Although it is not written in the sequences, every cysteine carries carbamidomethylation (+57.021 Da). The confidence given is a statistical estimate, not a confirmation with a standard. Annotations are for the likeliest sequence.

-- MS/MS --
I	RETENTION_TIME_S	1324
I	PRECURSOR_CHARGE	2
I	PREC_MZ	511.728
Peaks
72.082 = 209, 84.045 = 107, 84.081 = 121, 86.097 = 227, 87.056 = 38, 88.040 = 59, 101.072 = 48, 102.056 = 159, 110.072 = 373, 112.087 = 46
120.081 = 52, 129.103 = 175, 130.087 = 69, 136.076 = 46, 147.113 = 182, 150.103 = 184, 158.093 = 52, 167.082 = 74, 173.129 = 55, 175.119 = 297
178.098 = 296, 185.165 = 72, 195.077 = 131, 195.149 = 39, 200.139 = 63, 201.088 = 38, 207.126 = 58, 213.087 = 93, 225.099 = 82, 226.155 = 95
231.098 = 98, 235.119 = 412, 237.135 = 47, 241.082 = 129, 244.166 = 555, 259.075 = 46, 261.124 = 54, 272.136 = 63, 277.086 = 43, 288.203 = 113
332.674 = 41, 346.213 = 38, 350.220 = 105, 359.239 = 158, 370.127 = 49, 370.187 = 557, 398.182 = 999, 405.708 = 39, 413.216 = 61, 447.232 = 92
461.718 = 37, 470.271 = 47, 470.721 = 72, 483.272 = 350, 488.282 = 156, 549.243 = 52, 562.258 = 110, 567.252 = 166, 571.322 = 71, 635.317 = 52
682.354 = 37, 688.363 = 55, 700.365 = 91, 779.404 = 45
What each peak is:
175.119	y1 +R
288.203	y2 +L
359.239	y3 +A
488.282	y4 +E
635.317	y5 +M[+15.9949]
158.093	y1-NH3
470.271	y4-H2O
571.322	y5-CH4SO
700.365	y6-CH4SO
241.082	b2-H2O
370.127	b3-H2O
102.056	a1
231.098	a2
84.045	immonium E-H2O
86.097	immonium L/I
112.087	immonium R-NH3
Proposed peptides:
#1 EEEM[+15.9949]EALR: 99%
Modified residues: oxidation on M4; Theoretical neutral mass: 1021.4386 Da; Share of listed intensity explained: 22%; Protein match: Paramyosin (unc-15, P10567); Protein positions: 507-514; Protein's organism: Caenorhabditis elegans; Residues whose order the peaks leave open: none

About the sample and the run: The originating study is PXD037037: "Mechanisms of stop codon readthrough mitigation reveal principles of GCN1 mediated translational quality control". Species listed for the study: Caenorhabditis elegans and Homo sapiens. Proteolysis: trypsin. Fragmentation by HCD; spectra measured on Q Exactive HF.